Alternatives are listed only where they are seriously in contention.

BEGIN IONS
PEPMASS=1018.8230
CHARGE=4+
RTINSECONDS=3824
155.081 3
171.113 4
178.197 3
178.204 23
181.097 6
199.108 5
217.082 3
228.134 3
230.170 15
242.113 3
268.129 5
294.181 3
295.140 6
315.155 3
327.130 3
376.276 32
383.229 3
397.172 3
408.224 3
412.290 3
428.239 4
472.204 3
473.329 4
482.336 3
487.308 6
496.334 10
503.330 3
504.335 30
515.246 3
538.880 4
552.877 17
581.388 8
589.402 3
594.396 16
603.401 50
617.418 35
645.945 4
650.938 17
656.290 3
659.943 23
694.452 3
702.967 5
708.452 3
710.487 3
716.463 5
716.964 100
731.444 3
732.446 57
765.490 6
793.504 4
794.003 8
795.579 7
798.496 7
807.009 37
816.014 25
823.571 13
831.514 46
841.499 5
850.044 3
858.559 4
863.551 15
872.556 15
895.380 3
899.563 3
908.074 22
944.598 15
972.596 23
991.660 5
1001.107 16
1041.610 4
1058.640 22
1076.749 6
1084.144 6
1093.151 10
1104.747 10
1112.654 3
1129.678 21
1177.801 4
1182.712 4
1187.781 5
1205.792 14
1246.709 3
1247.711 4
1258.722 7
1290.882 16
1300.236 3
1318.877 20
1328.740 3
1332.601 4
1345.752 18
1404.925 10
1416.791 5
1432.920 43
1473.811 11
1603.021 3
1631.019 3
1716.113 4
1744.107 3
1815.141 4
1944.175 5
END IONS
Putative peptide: RK(+229.16)PVLPALTINPTIAEGPSPTSEGASEANLVDLQK(+229.16) - firm, 98%
Formula: C174[13C]8H305N45[15N]2O57
Theoretical neutral mass: 4071.2622 Da
Error: +0.2 ppm
Share of listed intensity explained: 86%
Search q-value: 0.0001
Source protein: Dual specificity mitogen-activated protein kinase kinase 2 (Map2k2, Q63932)
Residues: 5-39
Organism: Mus musculus
Precursor neutral mass: 4071.263 Da
Labelled peaks: int. GP = 155.081 | int. PT-CO = 171.113 | int. PT-H2O = 181.097 | int. PT = 199.108 | int. SE = 217.082 | int. IN = 228.134 | whole tag = 230.170 | int. GPS = 242.113 | y1 = 376.276 | int. PALT = 383.229 | b5²⁺ = 412.290 | int. PTSEG = 472.204 | y2-NH3 = 487.308 | b7²⁺ = 496.334 | y2 = 504.335 | b8²⁺ = 552.877 | b3-NH3 = 594.396 | b9²⁺ = 603.401 | y3 = 617.418 | b10-H2O²⁺ = 650.938 | b10²⁺ = 659.943 | b11-NH3²⁺ = 708.452 | b4 = 710.487 | b11²⁺ = 716.964 | y4 = 732.446 | b12²⁺ = 765.490 | a5 = 795.579 | b13-H2O²⁺ = 807.009 | b13²⁺ = 816.014 | b5 = 823.571 | y5 = 831.514 | b14-H2O²⁺ = 863.551 | b14²⁺ = 872.556 | b15-NH3²⁺ = 899.563 | b15²⁺ = 908.074 | y6 = 944.598 | b16²⁺ = 972.596 | b7 = 991.660 | b17²⁺ = 1001.107 | y7-NH3 = 1041.610 | y7 = 1058.640 | a8 = 1076.749 | b19-H2O²⁺ = 1084.144 | b19²⁺ = 1093.151 | b8 = 1104.747 | y8-NH3 = 1112.654 | y8 = 1129.678 | a9 = 1177.801 | b9-H2O = 1187.781 | b9 = 1205.792 | y9 = 1258.722 | a10 = 1290.882 | b23²⁺ = 1300.236 | b10 = 1318.877 | b24²⁺ = 1328.740 | y10 = 1345.752 | a11 = 1404.925 | y11 = 1416.791 | b11 = 1432.920 | y12 = 1473.811 | a13 = 1603.021 | b13 = 1631.019 | a14 = 1716.113 | b14 = 1744.107 | b15 = 1815.141 | b16 = 1944.175

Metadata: Sample organism: Mus musculus. Liver lysed in 8 M urea/TEAB, digested with LysC and trypsin, TMT 10-plex labelled, basic pH reverse-phase fractionation into 24 fractions, each run 2 h on Easy nLC 1200 with Orbitrap Fusion Lumos, HCD MS2. Sample details: run type: fraction series; material: liver; genotype: Hlcs floxed; time: 24 h fasted; tmt mix: eGFP-injected control and iCre-injected Hlcs liver knockout; fraction: 7. Protein cleavage by trypsin. The fragmentation method was HCD, and the measurements were made on Orbitrap Fusion Lumos.